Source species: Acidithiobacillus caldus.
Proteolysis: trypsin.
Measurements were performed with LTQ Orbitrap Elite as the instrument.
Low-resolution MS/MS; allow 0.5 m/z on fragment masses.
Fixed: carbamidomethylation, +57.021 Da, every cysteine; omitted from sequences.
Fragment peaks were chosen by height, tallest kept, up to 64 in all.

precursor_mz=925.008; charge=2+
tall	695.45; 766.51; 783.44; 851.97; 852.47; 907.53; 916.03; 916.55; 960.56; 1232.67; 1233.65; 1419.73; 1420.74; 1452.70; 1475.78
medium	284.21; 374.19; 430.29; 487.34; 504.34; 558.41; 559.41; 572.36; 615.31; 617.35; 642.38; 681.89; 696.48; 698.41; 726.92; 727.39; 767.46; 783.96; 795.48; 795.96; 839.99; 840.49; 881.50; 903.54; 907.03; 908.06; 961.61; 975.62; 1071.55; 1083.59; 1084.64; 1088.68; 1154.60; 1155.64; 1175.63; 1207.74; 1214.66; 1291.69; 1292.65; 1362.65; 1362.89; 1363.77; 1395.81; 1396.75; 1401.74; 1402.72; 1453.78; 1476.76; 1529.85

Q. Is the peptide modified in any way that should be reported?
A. Negative.

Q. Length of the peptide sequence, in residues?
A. Residue count: 18.

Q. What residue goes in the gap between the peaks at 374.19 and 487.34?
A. The residue mass of leucine or isoleucine (L/I) is 113.08, which matches the gap of 113.15.

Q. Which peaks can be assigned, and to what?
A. 374.19 y3, 487.34 y4, 558.41 y5, 695.45 y6, 766.51 y7, 903.54 y8, 960.56 y9, 1088.68 y10, 1175.63 y11, 1232.67 y12, 1395.81 y13, 698.41 y13^2, 1452.70 y14, 726.92 y14^2, 783.44 y15^2, 839.99 y16^2, 284.21 b3, 617.35 b6, 1083.59 b11, 1154.60 b12, 1291.69 b13, 1362.65 b14, 681.89 b14^2, 1475.78 b15, 795.48 b16^2, 851.97 b17^2, 1071.55 y10-17, 1214.66 y12-18, 916.03 prec-18^2, 559.41 y5 iso1, 696.48 y6 iso1, 767.46 y7 iso1, 961.61 y9 iso1, 1084.64 b11 iso1, 1155.64 b12 iso1, 1233.65 y12 iso1, 1292.65 b13 iso1, 1396.75 y13 iso1, 1453.78 y14 iso1, 1476.76 b15 iso1

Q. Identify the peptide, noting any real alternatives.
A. VAILGYGSQGHAHALNLK
Reliability: 85%
Other candidates: VAIIGYGSQGHAHALNLK (confidence 15%)
The I/L forms fit the peaks equally well.

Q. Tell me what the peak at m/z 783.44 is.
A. The annotation at m/z 783.44 is y15^2, which stands for the last 15 residues (LGYGSQGHAHALNLK), charge 2+.

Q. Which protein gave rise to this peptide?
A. Ketol-acid reductoisomerase (NADP(+)) (ilvC, A0A1E7YUT8), residues 19 to 36.